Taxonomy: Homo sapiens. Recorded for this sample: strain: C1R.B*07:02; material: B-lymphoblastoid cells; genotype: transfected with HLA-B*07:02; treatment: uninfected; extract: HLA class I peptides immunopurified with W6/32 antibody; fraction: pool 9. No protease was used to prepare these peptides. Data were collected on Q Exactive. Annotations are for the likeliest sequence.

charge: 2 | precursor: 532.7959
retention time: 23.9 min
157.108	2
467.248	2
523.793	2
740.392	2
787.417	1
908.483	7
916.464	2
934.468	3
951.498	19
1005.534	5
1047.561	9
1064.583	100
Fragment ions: 1064.58 = prec+; 908.48 = y8+; 523.79 = prec-H2O++; 740.39 = y6+; 916.46 = b8-NH3+; 467.25 = b8++; 787.42 = b7-NH3+
Peptide: RPAPPREEI [fairly high]
Modified residues: none
Formula: C46H77N15O14
Calculated monoisotopic mass: 1063.5774 Da
Intensity explained: 75%
Cleavages seen: 3 of 8
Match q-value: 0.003
From protein: Protein LSM14 homolog B (LSM14B, Q9BX40)
Position in protein: 55-63
Measured neutral mass: 1063.577 Da
Stretches of unproven order: P2-A3, P4-E8